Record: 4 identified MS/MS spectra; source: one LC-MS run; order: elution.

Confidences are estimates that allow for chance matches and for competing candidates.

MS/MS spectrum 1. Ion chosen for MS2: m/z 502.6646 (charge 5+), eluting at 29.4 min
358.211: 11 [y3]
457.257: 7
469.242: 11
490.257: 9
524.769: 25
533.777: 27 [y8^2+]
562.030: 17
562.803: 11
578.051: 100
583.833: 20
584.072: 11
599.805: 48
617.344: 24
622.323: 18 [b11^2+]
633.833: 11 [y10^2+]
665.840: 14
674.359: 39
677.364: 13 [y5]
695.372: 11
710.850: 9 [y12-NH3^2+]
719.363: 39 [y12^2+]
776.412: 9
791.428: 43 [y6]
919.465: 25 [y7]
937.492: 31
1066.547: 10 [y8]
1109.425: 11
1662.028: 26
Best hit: ISPEM(+15.99)KEKIGNLSFQNYRPNK, probability 90%
Calculated monoisotopic mass: 2508.2795 Da; Order taken from the database: I1-I9, G10-N11, L12-S13, Y17-R18, P19-K21

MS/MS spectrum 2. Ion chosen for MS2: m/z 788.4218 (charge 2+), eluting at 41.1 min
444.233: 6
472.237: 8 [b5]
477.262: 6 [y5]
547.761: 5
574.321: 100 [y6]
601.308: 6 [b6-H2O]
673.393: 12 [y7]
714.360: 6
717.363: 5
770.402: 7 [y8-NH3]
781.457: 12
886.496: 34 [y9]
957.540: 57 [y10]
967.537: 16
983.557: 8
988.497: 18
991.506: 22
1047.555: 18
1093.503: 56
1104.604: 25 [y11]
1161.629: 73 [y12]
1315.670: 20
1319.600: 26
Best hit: DSVLGFAVNVPGTTAK, probability 90%
Calculated monoisotopic mass: 1574.8304 Da; Order taken from the database: D1-L4, V8-N9, G12-K16

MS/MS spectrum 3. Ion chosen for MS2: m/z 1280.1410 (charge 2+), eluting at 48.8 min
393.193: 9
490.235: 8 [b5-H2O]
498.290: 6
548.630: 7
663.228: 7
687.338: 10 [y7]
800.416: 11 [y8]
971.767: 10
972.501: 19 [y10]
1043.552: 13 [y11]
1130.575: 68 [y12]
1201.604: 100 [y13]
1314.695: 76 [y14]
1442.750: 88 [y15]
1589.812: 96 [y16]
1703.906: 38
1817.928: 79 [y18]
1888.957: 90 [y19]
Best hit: YSGISYADLFQLASATAIEEAGGPK, probability 90%
Calculated monoisotopic mass: 2558.2540 Da; Order taken from the database: Y1-Y6, D8-L9, T16-A17, E19-K25

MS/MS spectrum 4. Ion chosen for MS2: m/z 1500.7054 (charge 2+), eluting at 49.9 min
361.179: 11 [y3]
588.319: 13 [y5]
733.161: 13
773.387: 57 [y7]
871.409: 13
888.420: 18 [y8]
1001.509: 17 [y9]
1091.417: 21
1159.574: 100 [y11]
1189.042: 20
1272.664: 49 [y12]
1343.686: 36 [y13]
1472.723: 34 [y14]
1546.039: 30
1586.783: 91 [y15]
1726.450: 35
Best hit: GFGFVTM(+15.99)SDVDELNEAISALDGQNLEGR, probability 90%
Calculated monoisotopic mass: 2999.3818 Da; Order taken from the database: G1-L13, S18-A19, G22-Q23, N24-L25, E26-R28

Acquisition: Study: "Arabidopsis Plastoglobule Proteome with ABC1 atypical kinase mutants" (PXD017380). The sample is from Arabidopsis thaliana. Sample conditions: strain: Col-0; time: 2.5 weeks growth; medium: soil, 16 hour photoperiod. Cleaved with trypsin. The mass spectrometer used for acquisition was Q Exactive.